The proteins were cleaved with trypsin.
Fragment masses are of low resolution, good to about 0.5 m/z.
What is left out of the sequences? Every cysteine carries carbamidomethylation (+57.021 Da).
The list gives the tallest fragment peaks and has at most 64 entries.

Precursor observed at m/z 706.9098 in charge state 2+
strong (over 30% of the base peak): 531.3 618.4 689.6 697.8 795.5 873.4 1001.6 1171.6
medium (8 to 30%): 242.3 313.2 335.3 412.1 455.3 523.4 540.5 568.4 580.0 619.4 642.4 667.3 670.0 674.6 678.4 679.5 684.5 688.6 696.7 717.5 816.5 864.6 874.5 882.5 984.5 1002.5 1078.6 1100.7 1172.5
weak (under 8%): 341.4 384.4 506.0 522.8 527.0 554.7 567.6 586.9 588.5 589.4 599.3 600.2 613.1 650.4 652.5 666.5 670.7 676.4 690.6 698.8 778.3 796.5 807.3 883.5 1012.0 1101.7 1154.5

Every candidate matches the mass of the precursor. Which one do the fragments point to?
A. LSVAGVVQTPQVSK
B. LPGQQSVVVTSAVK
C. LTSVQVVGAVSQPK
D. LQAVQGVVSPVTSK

(D)
Count of matched b and y ions: 2 for A, 1 for B, 2 for C and 18 for D.

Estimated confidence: 0.99
Assigned peaks:
b2+ 242.3
b3+ 313.2
y3+ 335.3
a4+ 384.4
b4+ 412.1
b5-NH3+ 523.4
y5+ 531.3
y6+ 618.4
y6+ isotope 619.4
y13++ 650.4
b7-H2O+ 678.4
p-H2O++ 697.8
y7+ 717.5
b8+ 795.5
b8+ isotope 796.5
y8+ 816.5
b9-H2O+ 864.6
y9+ 873.4
y9+ isotope 874.5
b9+ 882.5
b9+ isotope 883.5
y10-NH3+ 984.5
y10+ 1001.6
y10+ isotope 1002.5
b11+ 1078.6
y11+ 1100.7
y11+ isotope 1101.7
y12+ 1171.6
y12+ isotope 1172.5